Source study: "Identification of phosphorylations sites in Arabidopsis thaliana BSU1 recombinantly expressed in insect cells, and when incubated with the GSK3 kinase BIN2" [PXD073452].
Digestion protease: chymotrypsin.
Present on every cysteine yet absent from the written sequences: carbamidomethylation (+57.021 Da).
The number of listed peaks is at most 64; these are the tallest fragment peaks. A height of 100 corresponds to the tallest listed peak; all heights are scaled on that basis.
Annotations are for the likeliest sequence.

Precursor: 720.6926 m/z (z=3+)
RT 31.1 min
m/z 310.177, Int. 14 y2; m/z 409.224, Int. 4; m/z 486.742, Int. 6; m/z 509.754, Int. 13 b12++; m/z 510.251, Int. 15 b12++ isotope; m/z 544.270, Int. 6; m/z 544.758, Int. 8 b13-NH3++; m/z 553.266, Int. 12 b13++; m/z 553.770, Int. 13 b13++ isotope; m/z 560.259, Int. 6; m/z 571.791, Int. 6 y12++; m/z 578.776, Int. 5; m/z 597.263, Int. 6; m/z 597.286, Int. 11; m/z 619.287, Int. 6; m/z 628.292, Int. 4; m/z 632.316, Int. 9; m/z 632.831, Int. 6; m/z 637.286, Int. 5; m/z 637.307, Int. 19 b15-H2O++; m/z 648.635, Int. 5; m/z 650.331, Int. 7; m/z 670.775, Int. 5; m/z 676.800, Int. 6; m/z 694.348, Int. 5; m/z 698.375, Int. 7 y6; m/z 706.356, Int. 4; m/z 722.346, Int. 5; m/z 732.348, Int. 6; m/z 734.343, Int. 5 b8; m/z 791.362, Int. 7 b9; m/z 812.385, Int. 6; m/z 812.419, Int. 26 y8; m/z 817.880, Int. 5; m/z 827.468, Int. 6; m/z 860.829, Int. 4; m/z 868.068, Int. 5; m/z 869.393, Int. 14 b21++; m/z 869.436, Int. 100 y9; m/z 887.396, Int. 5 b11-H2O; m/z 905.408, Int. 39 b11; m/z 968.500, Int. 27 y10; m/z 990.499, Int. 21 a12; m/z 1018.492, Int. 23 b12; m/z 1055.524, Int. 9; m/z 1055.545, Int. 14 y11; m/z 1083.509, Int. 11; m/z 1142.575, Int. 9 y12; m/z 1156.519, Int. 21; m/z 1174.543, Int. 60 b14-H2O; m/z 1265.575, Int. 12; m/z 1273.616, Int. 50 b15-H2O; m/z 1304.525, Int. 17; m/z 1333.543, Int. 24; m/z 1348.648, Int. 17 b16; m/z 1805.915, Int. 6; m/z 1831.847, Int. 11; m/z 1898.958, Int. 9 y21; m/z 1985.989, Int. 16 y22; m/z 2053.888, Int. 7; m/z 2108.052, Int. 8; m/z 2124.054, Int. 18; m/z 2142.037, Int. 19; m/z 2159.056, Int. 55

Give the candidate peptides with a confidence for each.
SSSSGRATGGGLSSVGGGSSTIKY, almost certain

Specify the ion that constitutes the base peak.
The signal at m/z 869.436 corresponds to y9, namely the last 9 residues (GGGSSTIKY), charge 1+.

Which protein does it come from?
Keratin, type II cytoskeletal 6B (KRT6B, P04259, Homo sapiens), residues 528 to 551.

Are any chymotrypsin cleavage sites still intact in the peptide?
Missed after L12; count 1.

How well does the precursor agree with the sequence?
With a calculated m/z of 720.6891, the error comes to +4.9 ppm.